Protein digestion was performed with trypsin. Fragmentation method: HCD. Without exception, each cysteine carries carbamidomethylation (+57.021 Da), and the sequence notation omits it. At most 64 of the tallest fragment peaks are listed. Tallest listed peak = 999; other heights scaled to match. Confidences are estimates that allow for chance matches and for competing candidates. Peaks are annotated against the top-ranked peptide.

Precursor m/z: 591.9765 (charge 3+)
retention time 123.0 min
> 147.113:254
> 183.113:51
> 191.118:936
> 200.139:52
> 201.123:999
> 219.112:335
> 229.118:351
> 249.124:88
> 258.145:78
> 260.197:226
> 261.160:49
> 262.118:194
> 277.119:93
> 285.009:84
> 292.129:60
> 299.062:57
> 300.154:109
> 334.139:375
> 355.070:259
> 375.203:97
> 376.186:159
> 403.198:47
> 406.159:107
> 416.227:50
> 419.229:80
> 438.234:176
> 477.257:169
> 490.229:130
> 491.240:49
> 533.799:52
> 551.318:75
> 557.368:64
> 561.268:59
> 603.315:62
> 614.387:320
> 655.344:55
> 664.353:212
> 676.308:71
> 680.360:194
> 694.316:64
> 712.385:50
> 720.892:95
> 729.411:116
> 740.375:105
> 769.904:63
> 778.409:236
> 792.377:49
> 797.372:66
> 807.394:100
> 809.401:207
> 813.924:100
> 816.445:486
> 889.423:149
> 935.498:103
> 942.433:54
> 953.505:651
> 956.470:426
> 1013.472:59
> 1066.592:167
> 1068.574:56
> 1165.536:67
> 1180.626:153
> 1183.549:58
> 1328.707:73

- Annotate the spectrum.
    147.113 y1
  260.197 y2
  557.368 y5
  614.387 y6
  729.411 y7
  816.445 y8
  953.505 y9
  477.257 y9++
  1066.592 y10
  533.799 y10++
  1180.626 y11
  664.353 y12++
  720.892 y13++
  778.409 y14++
  813.924 y15++
  219.112 b2
  334.139 b3
  712.385 y7-NH3
  935.498 y9-H2O
  655.344 y12-H2O++
  191.118 a2
  183.113 internal SL-H2O
  201.123 internal SL
  261.160 internal LF
  262.118 internal FN
  300.154 internal ADL
  375.203 internal LFN
  490.229 internal DLFN

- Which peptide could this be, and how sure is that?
  * FADLFNIHSDGPSLLK [0.99]
Likely co-fragmented peptide: DIFEEIYQK/2 at m/z 592.80, with b2 229.118, b3 376.186, y3 438.234, y4 551.318, y5 680.360, y6 809.401, y7 956.470